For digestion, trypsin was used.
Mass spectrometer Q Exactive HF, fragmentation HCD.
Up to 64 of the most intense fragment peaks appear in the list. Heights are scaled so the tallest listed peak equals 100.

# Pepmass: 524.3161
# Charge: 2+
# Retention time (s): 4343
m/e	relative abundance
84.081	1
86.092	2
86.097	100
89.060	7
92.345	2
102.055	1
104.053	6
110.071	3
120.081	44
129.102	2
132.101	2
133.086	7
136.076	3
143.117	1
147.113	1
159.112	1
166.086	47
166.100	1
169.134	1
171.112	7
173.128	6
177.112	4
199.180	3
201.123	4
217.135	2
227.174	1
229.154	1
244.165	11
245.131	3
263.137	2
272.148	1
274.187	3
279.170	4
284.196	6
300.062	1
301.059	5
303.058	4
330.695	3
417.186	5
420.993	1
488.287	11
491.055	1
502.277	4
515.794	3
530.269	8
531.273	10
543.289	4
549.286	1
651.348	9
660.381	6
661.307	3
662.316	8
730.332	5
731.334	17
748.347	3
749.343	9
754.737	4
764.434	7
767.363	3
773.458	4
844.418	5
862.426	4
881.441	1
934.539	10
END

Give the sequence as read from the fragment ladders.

The precursor ion (m/z 524.3161, charge 2+) has a neutral mass of 1046.618 Da.

Start at 19.018 (water plus a proton) and follow the y series from the C-terminus:
y1 147.113: +128.095 = K
y2 244.165: +97.052 = P
y4 488.287: +244.122 = a gap, perhaps F + P, or L/I + M
y5 651.348: +163.061 = Y
y6 764.434: +113.086 = L/I
y8 934.539: +170.105 = a gap, perhaps A + V, or G + L/I
Final y -> MH+: 113.09 = L/I

Starting from a proton (1.007), the b series reads from the N-terminus:
b2 171.112: +170.105 = a gap, perhaps A + V, or G + L/I
b3 284.196: +113.084 = L/I

Between the cleavages of b 171.112 and y 934.539, by the precursor mass: 57.02 = G

Combined: LGLLY{244.122}PK. These steps give only the mass of each gap. Any L could be I.

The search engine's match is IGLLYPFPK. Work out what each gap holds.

PF accounts for the 244.122 gap (calc. 244.121).
Its calculated mass is 1046.616 Da, and the precursor gives 1046.618.

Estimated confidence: very high, 99%
Annotated peaks:
K-NH3 immonium 84.081
L/I immonium 86.097
F immonium 120.081
y(1)-H2O 129.102
Y immonium 136.076
a(2) 143.117
y(1) 147.113
b(2) 171.112
int LL-CO 199.180
int LL 227.174
y(2) 244.165
b(3) 284.196
y(4) 488.287
precursor-NH3^2 515.794
y(5) 651.348
y(6) 764.434
y(8) 934.539